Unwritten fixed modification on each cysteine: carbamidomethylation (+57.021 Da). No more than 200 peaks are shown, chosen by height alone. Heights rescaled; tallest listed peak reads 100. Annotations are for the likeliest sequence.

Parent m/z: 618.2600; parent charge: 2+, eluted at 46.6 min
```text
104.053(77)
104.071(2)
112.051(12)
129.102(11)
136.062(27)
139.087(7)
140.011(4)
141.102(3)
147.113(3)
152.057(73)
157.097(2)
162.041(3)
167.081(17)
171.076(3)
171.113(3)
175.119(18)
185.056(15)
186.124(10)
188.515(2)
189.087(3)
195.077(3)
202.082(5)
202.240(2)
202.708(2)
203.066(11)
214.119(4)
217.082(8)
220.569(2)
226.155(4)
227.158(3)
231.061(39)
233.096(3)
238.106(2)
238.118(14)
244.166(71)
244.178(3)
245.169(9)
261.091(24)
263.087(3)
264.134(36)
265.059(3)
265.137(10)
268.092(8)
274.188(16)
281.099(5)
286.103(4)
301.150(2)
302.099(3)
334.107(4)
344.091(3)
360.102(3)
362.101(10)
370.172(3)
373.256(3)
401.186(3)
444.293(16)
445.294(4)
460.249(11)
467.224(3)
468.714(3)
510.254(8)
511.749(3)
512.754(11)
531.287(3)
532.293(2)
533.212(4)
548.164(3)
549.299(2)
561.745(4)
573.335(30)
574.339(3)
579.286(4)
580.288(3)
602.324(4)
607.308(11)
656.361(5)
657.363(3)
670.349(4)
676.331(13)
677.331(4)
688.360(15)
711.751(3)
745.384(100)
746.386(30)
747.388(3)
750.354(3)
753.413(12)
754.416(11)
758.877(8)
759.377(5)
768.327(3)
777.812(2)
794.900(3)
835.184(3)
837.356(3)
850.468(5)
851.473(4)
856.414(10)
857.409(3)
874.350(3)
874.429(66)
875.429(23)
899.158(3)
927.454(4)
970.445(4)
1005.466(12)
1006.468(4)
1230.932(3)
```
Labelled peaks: 175.119 is y1; 274.188 is y2; 373.256 is y3; 444.293 is y4; 573.335 is y5; 688.360 is y6; 745.384 is y7; 874.429 is y8; 1005.466 is y9; 231.061 is b2; 362.101 is b3; 548.164 is b5; 670.349 is y6-H2O; 856.414 is y8-H2O; 344.091 is b3-H2O; 203.066 is a2; 334.107 is a3; 171.113 is AV internal; 233.096 is ME-CO internal; 261.091 is ME internal; 302.099 is EGD internal; 104.053 is imm(M); 445.294 is y4 isotope; 574.339 is y5 isotope; 746.386 is y7 isotope; 747.388 is y7 2nd isotope; 875.429 is y8 isotope; 1006.468 is y9 isotope
Ranked matches:
1. DDMEGDEAVVR [0.90]
Modifications: none
Chemical formula: C48H78N14O22S
Mass error: -6.6 ppm
Explained intensity: 47%
Cleavages seen: 9 of 10
Protein: U5 small nuclear ribonucleoprotein 200 kDa helicase (SNRNP200, O75643)
Protein positions: 227-237
Organism: Homo sapiens

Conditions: Origin (species): Homo sapiens. Sample conditions: method: Q Exactive. Spectra were acquired by HCD fragmentation.